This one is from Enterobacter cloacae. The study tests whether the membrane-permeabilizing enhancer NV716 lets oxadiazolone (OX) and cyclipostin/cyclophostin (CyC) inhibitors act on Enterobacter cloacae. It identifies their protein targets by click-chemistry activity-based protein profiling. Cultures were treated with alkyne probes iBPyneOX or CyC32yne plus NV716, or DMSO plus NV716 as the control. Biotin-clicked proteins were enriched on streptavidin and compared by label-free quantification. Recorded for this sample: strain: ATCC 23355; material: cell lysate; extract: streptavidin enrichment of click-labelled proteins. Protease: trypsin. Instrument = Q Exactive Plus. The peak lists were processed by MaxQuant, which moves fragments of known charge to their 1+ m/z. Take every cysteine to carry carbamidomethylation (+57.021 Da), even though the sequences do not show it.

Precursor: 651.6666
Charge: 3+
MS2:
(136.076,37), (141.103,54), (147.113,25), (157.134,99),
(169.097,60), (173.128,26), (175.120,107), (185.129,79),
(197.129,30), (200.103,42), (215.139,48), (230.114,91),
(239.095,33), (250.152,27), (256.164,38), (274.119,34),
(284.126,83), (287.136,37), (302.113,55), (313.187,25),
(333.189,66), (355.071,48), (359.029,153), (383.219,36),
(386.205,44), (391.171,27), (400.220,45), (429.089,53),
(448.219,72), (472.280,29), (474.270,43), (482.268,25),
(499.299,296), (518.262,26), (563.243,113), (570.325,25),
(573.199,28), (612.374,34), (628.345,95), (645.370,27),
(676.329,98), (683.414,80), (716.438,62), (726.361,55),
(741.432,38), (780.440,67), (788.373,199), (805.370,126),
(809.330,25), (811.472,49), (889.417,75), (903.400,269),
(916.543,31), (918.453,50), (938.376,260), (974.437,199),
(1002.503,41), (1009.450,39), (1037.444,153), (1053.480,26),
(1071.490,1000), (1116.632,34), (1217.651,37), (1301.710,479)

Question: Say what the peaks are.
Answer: 157.134 = internal-AL-CO | 169.097 = b2-H2O | 175.120 = y1 | 185.129 = internal-AL | 200.103 = internal-QA | 250.152 = y4^2 | 256.164 = internal-IAA | 284.126 = internal-PAD | 287.136 = internal-SQA | 313.187 = internal-QAL | 386.205 = b4 | 400.220 = internal-SQAL | 482.268 = b5-NH3 | 499.299 = y4 | 573.199 = internal-PADCE | 612.374 = b6 | 628.345 = y5 | 683.414 = b7 | 788.373 = y6 | 811.472 = b9 | 903.400 = y7 | 918.453 = y18-H2O^2 | 974.437 = y8 | 1053.480 = y9-H2O | 1071.490 = y9

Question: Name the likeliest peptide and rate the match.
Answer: VSQALIAAGAPADCEPQVR - 0.99

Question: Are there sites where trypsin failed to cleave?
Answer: The peptide contains none.

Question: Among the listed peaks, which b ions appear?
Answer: b4, b6, b7 and b9.

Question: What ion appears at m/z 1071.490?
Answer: The identity of the m/z 1071.490 peak is y9: the last 9 residues (PADCEPQVR), charge 1+.

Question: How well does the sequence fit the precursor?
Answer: m/z (calc) = 651.6668; error = -0.3 ppm.